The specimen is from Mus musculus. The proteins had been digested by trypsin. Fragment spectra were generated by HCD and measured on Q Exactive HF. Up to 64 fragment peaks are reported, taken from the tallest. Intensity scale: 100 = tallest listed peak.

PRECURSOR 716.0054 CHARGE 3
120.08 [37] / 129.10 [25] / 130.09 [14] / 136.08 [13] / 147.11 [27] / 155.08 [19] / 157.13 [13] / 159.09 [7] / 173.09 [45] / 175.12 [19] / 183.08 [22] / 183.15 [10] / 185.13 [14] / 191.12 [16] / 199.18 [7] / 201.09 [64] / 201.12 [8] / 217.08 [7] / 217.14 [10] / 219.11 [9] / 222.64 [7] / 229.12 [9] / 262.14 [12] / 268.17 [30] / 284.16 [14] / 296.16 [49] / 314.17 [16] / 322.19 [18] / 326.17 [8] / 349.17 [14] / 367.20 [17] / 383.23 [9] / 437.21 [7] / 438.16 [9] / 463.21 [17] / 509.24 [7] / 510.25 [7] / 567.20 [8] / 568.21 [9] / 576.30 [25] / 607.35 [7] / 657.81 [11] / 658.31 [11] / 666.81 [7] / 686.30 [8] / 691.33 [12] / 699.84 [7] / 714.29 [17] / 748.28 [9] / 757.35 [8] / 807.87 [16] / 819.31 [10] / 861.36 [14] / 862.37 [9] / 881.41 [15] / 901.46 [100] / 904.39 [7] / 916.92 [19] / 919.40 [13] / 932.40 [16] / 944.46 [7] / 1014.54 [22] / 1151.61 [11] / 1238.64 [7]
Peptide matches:
1. EAIAFTDC(+57.02)SHLPLDLNSDK: 0.99
Mass error: -4.9 ppm
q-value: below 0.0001
Precursor neutral mass: 2144.994 Da
Annotation:
- 901.46: y8
- 201.09: b2
- 296.16: b3-H2O
- 173.09: a2
- 120.08: imm(F)
- 147.11: y1
- 576.30: y5
- 129.10: y1-H2O
- 1014.54: y9
- 183.08: b2-H2O
- 916.92: y16++
- 367.20: b4-H2O
- 463.21: y4
- 314.17: b3
- 807.87: y14++
- 191.12: internal-AF-CO
- 881.41: y15++
- 349.17: y3
- 130.09: y1-NH3
- 185.13: internal-AI
- 157.13: internal-AI-CO
- 262.14: y2
- 691.33: y6
- 1151.61: y10
- 229.12: internal-LD
- 219.11: internal-AF
- 201.12: internal-LD-CO
- 326.17: internal-PLD
- 757.35: y13++
- 1238.64: y11
- 699.84: y12++
- 217.08: internal-TD